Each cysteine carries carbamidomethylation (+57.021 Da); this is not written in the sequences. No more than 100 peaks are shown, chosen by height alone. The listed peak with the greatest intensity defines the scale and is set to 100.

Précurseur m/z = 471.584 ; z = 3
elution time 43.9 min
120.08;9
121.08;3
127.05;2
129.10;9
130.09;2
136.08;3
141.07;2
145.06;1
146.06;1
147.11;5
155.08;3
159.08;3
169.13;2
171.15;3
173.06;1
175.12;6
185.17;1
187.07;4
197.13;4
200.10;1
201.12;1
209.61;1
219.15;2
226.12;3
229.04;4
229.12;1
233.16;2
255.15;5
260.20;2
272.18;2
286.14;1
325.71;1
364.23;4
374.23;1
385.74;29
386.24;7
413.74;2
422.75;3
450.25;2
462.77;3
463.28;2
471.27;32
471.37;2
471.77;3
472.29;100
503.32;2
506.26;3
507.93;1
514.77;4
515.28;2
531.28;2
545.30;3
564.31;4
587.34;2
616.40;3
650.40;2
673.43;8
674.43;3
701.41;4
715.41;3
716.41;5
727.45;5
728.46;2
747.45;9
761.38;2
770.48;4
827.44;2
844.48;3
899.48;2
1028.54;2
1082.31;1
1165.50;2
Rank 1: GEVVEGDPDKVLR
Chance of being right: 0.99
Next best: none close
Chemical formula: C60H101N17O22
Monoisotopic mass: 1411.7307 Da
Cleavages seen: 6 of 12
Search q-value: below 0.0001
Source protein: Mitochondrial import inner membrane translocase subunit TIM44 (TIMM44, O43615)
Protein positions: 406-418
Taxon: Homo sapiens
Measured neutral mass: 1411.730 Da
Order not fixed by the main ion series: G1-E2, G6-D7, P8-L12
Identified fragments: 175.12: y1 | 727.45: y6 | 187.07: b2 | 564.31: y10++ | 364.23: y6++ | 514.77: y9++ | 506.26: y9-NH3++ | 159.08: a2 | 450.25: y8++ | 899.48: y8 | 515.28: y9++ isotope | 1028.54: y9 | 286.14: b3

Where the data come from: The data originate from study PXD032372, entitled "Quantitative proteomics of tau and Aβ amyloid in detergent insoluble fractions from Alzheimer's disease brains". Source organism: Homo sapiens. Conditions of this sample: material: frontal cortex; clinical group: Alzheimer's disease. Digest: trypsin. The instrument in this experiment was Orbitrap Eclipse; ions were fragmented by HCD.